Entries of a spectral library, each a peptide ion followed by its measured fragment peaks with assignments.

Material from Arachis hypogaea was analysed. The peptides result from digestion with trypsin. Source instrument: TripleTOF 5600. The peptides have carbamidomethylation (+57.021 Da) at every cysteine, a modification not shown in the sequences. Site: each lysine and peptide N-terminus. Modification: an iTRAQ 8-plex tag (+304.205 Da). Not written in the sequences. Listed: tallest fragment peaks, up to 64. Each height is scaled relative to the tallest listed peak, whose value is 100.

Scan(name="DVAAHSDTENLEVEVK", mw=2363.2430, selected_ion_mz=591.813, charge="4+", peakList=[
    (102.055, 9, "E immonium"),
    (110.072, 47, "H immonium"),
    (143.104, 11),
    (145.109, 8),
    (183.114, 20),
    (201.125, 25),
    (201.182, 46),
    (203.184, 15),
    (205.193, 7),
    (215.122, 10),
    (219.191, 24),
    (221.194, 12),
    (225.103, 6),
    (229.118, 15, "EV internal"),
    (243.137, 6),
    (305.207, 10),
    (340.128, 10),
    (420.235, 58, "b1+"),
    (420.252, 21),
    (443.224, 6),
    (451.312, 84, "y1+"),
    (451.332, 14),
    (491.316, 8, "a2+"),
    (519.297, 34, "b2+"),
    (542.284, 6),
    (550.383, 54, "y2+"),
    (551.290, 8),
    (581.270, 6),
    (616.312, 8),
    (633.368, 6),
    (633.392, 6),
    (661.377, 85, "b4+"),
    (661.416, 16, "y3-H2O+"),
    (662.404, 7, "y3-NH3+"),
    (679.407, 11),
    (679.427, 19, "y3+"),
    (729.369, 12, "b11++"),
    (770.441, 7, "a5+"),
    (778.480, 10),
    (778.502, 8, "y4+"),
    (798.408, 6),
    (798.431, 14),
    (798.436, 8, "b5+"),
    (798.466, 8),
    (885.479, 13, "b6+"),
    (982.468, 7, "b7-H2O+"),
    (982.511, 6),
    (1000.490, 48, "b7+"),
    (1083.528, 27, "b8-H2O+"),
    (1101.523, 18, "b8+"),
    (1185.568, 8),
    (1212.568, 18, "b9-H2O+"),
    (1230.581, 46, "b9+"),
    (1299.604, 10),
    (1316.606, 7),
    (1316.658, 7),
    (1326.614, 24, "b10-H2O+"),
    (1344.624, 100, "b10+"),
    (1345.602, 23),
    (1412.679, 6),
    (1457.698, 38, "b11+"),
    (1569.730, 7, "b12-NH3+"),
    (1586.741, 26, "b12+"),
    (1586.785, 8)
])
Estimated confidence: 99%

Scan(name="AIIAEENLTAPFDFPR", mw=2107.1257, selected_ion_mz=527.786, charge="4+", peakList=[
    (110.071, 8),
    (136.077, 8),
    (141.101, 11),
    (143.111, 10),
    (145.109, 11),
    (147.112, 8),
    (159.098, 12),
    (175.122, 18, "y1+"),
    (201.095, 9),
    (201.190, 8),
    (217.135, 10),
    (219.198, 8),
    (245.132, 8),
    (255.144, 20, "y2-NH3+"),
    (259.097, 8),
    (272.176, 12, "y2+"),
    (294.152, 12),
    (304.226, 7),
    (305.208, 13),
    (311.172, 6),
    (348.257, 6, "a1+"),
    (355.122, 4),
    (360.156, 19, "PFD internal"),
    (366.208, 5),
    (375.253, 8),
    (376.249, 100, "b1+"),
    (418.286, 10),
    (418.310, 4),
    (419.230, 10),
    (419.245, 37, "y3+"),
    (423.177, 5),
    (434.258, 8),
    (447.291, 5),
    (451.320, 11),
    (461.338, 20, "a2+"),
    (475.300, 5),
    (479.219, 4),
    (488.344, 4),
    (489.327, 63, "b2+"),
    (489.351, 18),
    (518.361, 5),
    (534.263, 10, "y4+"),
    (546.358, 6),
    (547.339, 6),
    (557.251, 5),
    (602.407, 17, "b3+"),
    (602.441, 6),
    (611.329, 9),
    (637.392, 5),
    (660.408, 8),
    (662.369, 11),
    (673.461, 6, "b4+"),
    (681.341, 24, "y5+"),
    (731.417, 6),
    (761.377, 6, "y6-NH3+"),
    (778.378, 29),
    (778.388, 7, "y6+"),
    (778.406, 16),
    (802.492, 9, "b5+"),
    (844.530, 6),
    (849.417, 20, "y7+"),
    (931.538, 6, "b6+"),
    (950.459, 8, "y8+"),
    (1045.598, 6, "b7+")
])
Estimated confidence: 99%